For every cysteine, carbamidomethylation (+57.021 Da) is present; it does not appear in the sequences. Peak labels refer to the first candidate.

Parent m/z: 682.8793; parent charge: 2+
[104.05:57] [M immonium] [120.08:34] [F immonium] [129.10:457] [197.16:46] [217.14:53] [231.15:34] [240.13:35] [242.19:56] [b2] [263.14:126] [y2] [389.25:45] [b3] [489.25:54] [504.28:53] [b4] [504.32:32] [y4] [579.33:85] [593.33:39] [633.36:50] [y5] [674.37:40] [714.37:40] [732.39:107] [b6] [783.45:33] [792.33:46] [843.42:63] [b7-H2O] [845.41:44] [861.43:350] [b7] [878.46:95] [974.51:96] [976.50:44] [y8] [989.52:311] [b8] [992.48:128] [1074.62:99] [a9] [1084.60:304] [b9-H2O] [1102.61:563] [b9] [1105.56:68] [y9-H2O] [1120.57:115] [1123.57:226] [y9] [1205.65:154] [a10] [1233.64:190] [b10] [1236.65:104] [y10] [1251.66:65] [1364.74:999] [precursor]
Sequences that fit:
1. KLFDLDEKLML (near certain)
Formula: C63H105N13O18S
Mass error: +1.4 ppm
Matched intensity: 73%
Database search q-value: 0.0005

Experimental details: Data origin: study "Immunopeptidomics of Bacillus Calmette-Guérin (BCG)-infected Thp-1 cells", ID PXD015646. Sample conditions: organism: Homo sapiens infected with Mycobacterium bovis BCG; strain: THP-1; material: macrophage-like cells (PMA-differentiated); treatment: infection with BCG-GFP; extract: HLA class I-bound peptides (W6/32 immunoprecipitation); fraction: pooled even HPLC fractions. These are peptides measured without any protease digest. Acquired on Orbitrap Fusion Lumos.